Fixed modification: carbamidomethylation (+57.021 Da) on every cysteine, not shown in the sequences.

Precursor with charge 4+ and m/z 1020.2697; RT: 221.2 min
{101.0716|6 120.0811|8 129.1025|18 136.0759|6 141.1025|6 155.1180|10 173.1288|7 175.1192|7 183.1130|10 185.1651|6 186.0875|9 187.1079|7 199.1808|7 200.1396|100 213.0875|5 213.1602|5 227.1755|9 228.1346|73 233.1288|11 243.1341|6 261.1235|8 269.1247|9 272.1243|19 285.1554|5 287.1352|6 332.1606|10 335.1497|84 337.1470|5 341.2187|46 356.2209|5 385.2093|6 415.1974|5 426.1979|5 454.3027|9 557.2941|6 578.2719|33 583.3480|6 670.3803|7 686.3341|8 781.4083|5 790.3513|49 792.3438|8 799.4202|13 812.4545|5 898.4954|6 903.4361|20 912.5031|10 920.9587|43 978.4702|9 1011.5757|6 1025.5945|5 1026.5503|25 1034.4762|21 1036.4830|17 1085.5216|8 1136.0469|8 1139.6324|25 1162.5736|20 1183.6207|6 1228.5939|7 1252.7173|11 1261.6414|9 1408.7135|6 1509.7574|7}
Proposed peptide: NIILEEGKEILVGDVGQTVDDPYATFVKMLPDKDCR 0.99
Mods: only the fixed ones
Monoisotopic mass: 4077.0439 Da
Mass error: +1.4 ppm
Protein: Cofilin-1 (CFL1, P23528)
Protein's organism: Homo sapiens
Measured neutral mass: 4077.050 Da
Peak annotations:
* 175.1192 = y1
* 335.1497 = y2
* 578.2719 = y4
* 790.3513 = y6
* 903.4361 = y7
* 1034.4762 = y8
* 1162.5736 = y9
* 1261.6414 = y10
* 1408.7135 = y11
* 1509.7574 = y12
* 920.9587 = y15 2+
* 978.4702 = y16 2+
* 1085.5216 = y18 2+
* 1136.0469 = y19 2+
* 1228.5939 = y21 2+
* 228.1346 = b2
* 341.2187 = b3
* 454.3027 = b4
* 583.3480 = b5
* 1026.5503 = b9
* 1139.6324 = b10
* 1252.7173 = b11
* 200.1396 = a2
* 185.1651 = internal-LV-CO
* 186.0875 = internal-GQ
* 199.1808 = internal-II-CO
* 213.0875 = internal-DP
* 213.1602 = internal-LV
* 227.1755 = internal-II
* 233.1288 = internal-PY-CO
* 243.1341 = internal-LE
* 261.1235 = internal-PY
* 269.1247 = internal-GQT-H2O
* 272.1243 = internal-VGD
* 285.1554 = internal-VGQ
* 287.1352 = internal-GQT
* 332.1606 = internal-PYA
* 356.2209 = internal-ILE
* 385.2093 = internal-LVGD
* 101.0716 = immonium Q
* 120.0811 = immonium F
* 136.0759 = immonium Y

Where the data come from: Sample species: Homo sapiens. Digest: trypsin. Dissociation method: HCD.